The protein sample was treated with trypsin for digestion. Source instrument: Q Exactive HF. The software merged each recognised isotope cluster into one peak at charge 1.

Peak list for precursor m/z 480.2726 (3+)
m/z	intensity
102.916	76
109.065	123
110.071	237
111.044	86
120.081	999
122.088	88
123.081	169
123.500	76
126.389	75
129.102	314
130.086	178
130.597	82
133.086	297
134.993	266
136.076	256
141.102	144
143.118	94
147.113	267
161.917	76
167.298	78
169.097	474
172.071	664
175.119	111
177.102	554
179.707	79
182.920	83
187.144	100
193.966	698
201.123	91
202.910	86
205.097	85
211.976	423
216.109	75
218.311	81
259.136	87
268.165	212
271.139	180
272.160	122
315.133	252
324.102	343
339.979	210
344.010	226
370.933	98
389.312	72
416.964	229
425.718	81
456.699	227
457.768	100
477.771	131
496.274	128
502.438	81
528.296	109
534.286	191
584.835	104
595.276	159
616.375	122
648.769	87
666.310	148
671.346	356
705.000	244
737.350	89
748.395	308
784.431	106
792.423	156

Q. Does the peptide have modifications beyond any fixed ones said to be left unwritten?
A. No, nothing to report.

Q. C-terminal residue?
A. Lysine (K)

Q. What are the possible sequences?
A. NGVLTGLLHSAGTAK
Conf.: 0.99

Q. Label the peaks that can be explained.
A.
- b2, 172.071
- y7, 671.346
- y1-H2O, 129.102
- y1, 147.113
- H immonium, 110.071
- y6, 534.286
- b3, 271.139
- y1-NH3, 130.086
- y10^2, 477.771
- int LTG, 272.160
- y11^2, 528.296
- y8, 784.431
- y12^2, 584.835
- y2-NH3, 201.123
- y6-NH3^2, 259.136

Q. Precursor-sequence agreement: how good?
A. Error +1.4 ppm vs. calculated m/z 480.2719.

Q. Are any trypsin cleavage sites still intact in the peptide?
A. Missed sites: 0.

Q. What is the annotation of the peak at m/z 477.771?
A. What appears at m/z 477.771 is y10^2, namely the last 10 residues (GLLHSAGTAK), charge 2+.

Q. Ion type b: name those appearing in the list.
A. b2 and b3.